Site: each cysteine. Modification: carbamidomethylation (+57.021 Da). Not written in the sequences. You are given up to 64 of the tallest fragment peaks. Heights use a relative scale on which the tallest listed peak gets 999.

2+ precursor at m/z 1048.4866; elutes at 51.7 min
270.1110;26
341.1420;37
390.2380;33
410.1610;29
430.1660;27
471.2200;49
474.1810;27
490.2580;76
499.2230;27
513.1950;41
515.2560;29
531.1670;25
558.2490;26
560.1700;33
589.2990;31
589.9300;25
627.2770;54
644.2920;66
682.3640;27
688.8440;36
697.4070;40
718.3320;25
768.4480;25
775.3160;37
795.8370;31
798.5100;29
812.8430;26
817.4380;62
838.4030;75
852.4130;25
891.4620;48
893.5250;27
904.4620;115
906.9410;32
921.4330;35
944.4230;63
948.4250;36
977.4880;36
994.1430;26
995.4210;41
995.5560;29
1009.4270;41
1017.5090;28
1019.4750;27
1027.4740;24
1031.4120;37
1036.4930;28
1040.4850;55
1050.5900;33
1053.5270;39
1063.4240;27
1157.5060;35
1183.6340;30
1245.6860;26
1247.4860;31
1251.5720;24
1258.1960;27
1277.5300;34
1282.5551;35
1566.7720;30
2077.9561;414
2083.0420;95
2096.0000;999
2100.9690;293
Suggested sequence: EASADGINWTFSPMVDISR
Confidence in the match: probable, 90%
Modifications: none
Molecular formula: C91H138N24O31S
Precursor mass error: -4.5 ppm
Explained intensity: 39%
Backbone bonds with an ion: 6 of 18
Source protein: Periplasmic beta-glucosidase (SAMN05444388_10454, A0A1M5M5I3)
Taxon: Flavobacterium johnsoniae
Residues the ladder does not order: E1-D5, G6-I7, N8-W9, T10-F11, P13-V15, D16-R19
Peak assignments: 270.1110 b3-H2O; 341.1420 b4-H2O; 474.1810 b5; 490.2580 y4; 513.1950 b6-H2O; 644.2920 b7; 718.3320 y12-NH3++; 817.4380 y7; 904.4620 y8; 944.4230 b9; 1027.4740 b10-H2O; 2096.0000 parent

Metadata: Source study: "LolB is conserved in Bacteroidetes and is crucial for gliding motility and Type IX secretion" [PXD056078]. Taxonomy: Flavobacterium johnsoniae. The digesting enzyme was trypsin. Data were collected on timsTOF Pro.